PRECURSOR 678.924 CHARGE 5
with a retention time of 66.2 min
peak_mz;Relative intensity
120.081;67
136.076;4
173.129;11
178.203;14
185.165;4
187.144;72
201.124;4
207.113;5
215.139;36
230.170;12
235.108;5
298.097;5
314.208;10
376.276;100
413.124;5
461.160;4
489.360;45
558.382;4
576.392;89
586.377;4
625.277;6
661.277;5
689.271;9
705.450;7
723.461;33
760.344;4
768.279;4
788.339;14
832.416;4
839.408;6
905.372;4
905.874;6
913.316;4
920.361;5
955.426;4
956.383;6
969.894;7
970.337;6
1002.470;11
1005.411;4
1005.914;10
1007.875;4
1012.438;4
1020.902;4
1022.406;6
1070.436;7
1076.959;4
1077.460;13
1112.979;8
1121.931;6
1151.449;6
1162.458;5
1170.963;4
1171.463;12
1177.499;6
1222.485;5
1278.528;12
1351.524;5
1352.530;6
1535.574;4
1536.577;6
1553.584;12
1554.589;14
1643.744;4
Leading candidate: TLVLDC(+57.02)HYPEDEIGHEDEAESDIFSIK(+229.16)
How sure: good, 90%
Modifications: carbamidomethylation on C6 and a TMT 6/10/11-plex tag on K27 | Calculated monoisotopic mass: 3389.5812 Da | Intensity explained: 66% | Backbone bonds with an ion: 10 of 26 | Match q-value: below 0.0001 | Taxon: Mus musculus | Neutral mass: 3389.584 Da
Peak assignments: 120.08 (imm. F), 136.08 (imm. Y), 173.13 (int SI-CO), 187.14 (a2+), 201.12 (int SI), 207.11 (int FS-CO), 215.14 (b2+), 230.17 (cleaved tag), 235.11 (int FS), 298.10 (int C(+57.02)H), 314.21 (b3+), 376.28 (y1+), 413.12 (int DC(+57.02)H), 461.16 (int C(+57.02)HY), 489.36 (y2+), 558.38 (y3-H2O+), 576.39 (y3+), 705.45 (y4-H2O+), 723.46 (y4+), 839.41 (b7+), 1002.47 (b8+), 1012.44 (b17++), 1076.96 (b18++)

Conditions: The sample under study is from Mus musculus. Peptides were produced with trypsin as the protease. Mass spectrometer: Orbitrap Fusion Lumos. Fragmentation method: HCD.